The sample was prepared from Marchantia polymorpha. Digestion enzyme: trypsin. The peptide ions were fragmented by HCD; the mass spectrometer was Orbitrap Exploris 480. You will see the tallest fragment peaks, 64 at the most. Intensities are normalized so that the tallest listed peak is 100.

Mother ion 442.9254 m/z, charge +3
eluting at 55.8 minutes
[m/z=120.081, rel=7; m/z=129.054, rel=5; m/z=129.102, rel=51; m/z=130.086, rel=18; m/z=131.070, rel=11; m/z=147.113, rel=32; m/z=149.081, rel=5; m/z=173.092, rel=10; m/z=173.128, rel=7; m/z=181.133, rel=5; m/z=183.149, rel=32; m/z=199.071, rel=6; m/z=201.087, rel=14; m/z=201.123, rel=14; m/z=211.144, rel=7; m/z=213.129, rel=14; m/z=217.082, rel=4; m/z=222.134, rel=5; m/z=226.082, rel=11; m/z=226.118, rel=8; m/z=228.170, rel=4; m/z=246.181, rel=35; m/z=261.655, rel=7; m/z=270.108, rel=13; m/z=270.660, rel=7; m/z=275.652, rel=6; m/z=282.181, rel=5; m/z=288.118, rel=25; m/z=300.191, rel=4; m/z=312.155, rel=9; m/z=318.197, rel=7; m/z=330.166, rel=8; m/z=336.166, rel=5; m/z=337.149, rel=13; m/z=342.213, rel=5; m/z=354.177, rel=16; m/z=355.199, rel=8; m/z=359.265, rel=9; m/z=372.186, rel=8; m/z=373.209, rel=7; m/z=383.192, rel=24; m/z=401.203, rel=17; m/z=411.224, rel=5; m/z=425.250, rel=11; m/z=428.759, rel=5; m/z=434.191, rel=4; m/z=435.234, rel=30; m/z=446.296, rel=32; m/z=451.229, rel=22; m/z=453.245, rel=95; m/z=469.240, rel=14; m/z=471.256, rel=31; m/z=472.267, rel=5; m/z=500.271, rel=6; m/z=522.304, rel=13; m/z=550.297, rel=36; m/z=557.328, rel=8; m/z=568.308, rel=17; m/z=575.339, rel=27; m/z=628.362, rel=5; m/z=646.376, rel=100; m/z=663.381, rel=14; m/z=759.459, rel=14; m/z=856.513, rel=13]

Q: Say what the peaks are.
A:
y_1	147.113
y_2	246.181
y_3	359.265
y_4	446.296
y_5	575.339
y_6	646.376
y_7	759.459
y_8	856.513
y_8++	428.759
b_3	372.186
b_4	471.256
b_5	568.308
y_1-H2O	129.102
y_1-NH3	130.086
y_2-H2O	228.170
y_5-H2O	557.328
y_6-H2O	628.362
b_2-H2O	226.082
b_3-H2O	354.177
b_4-H2O	453.245
b_5-H2O	550.297
b_5-H2O++	275.652
b_6-H2O	663.381
int. AE-CO	173.092
int. SL-CO	173.128
int. PI-CO	183.149
int. ES-H2O	199.071
int. AE	201.087
int. SL	201.123
int. PI	211.144
int. ES	217.082
int. AES-H2O	270.108
int. PIA	282.181
int. AES	288.118
int. SLV	300.191
int. ESL-H2O	312.155
int. ESL	330.166
int. NKV	342.213
int. IAES	401.203
int. PIAE	411.224

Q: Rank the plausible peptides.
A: {"ENKVPIAESLVK": "confident, 99%"}

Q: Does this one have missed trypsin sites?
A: 1, C-terminal to K3.